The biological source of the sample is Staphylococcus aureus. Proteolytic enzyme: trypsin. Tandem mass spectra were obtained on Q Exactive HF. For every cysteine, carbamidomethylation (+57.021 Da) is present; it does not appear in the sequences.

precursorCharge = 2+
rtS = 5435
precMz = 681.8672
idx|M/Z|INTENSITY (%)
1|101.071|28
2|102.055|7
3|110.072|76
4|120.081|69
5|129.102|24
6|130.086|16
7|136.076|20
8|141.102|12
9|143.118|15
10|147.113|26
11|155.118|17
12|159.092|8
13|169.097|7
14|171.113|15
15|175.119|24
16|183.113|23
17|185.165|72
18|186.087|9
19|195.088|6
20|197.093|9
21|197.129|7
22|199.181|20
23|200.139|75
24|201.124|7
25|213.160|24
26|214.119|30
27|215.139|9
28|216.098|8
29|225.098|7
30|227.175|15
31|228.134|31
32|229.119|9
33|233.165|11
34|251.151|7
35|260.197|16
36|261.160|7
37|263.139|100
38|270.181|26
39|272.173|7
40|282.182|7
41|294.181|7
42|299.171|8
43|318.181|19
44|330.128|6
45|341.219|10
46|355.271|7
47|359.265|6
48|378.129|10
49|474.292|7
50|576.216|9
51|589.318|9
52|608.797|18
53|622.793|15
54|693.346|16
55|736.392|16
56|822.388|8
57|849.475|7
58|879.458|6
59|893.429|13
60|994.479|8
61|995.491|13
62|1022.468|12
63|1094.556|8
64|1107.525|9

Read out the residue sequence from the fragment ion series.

The neutral mass of the precursor (m/z 681.8672, 2+) is 1361.720 Da.

The y series goes from the C-terminus, and its starting value is water plus a proton (19.018):
y1 147.113: +128.095 = K
y2 260.197: +113.084 = L/I
y3 359.265: +99.068 = V
y4 474.292: +115.027 = D
y5 589.318: +115.026 = D
y6 736.392: +147.074 = F
y7 849.475: +113.083 = L/I
Last y ion to whole peptide (MH+): 513.25 = a stretch of undetermined residues

b ions read from the N-terminal end; the starting point is a proton (1.007):
b2 171.113: +170.106 = a gap that may be A + V, or G + L/I (this step gives no order)
b3 299.171: +128.058 = Q

From b 299.171, y 849.475 and the neutral mass: 215.09 = a gap that may be N + T, or Q + S (this step gives no order)

That gives [170.106 Da]Q[215.09 Da]LFDDVLK; these steps do not settle the rest. Read L as L or I.

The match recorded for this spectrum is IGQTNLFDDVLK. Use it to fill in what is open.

IG weighs 170.106, for the gap of 170.106.
TN weighs 215.091, for the gap of 215.09.
Its calculated mass is 1361.719 Da, and the precursor gives 1361.720.

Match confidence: confident
Fragment matches: 147.113: y1, 260.197: y2, 359.265: y3, 474.292: y4, 589.318: y5, 736.392: y6, 849.475: y7, 171.113: b2, 299.171: b3, 129.102: y1-H2O, 130.086: y1-NH3, 143.118: a2, 101.071: Q immonium, 120.081: F immonium